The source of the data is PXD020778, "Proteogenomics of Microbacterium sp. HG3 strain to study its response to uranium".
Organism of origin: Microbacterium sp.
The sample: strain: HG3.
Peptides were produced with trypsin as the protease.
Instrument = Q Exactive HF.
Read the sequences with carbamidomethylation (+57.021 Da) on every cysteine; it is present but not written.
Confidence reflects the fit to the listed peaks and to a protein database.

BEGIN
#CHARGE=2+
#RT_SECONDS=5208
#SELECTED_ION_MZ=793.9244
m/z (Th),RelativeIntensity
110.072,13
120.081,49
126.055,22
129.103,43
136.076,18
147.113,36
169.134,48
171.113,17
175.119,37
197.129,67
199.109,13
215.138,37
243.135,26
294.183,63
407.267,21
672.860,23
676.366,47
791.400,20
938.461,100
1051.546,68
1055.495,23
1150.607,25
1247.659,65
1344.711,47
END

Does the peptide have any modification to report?
No, none to report.

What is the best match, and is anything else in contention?
- LEPPVIFDTELASR (0.99)

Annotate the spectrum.
imm. F 120.081, internal PV-CO 169.134, y1+ 175.119, internal PV 197.129, a2+ 215.138, b2+ 243.135, internal PPV 294.183, internal PPVI 407.267, y12++ 672.860, y6+ 676.366, y7+ 791.400, y8+ 938.461, y9+ 1051.546, y10+ 1150.607, y11+ 1247.659, y12+ 1344.711

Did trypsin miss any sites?
None.

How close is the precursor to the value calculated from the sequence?
m/z (calc) = 793.9249; error = -0.6 ppm.

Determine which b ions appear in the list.
b2.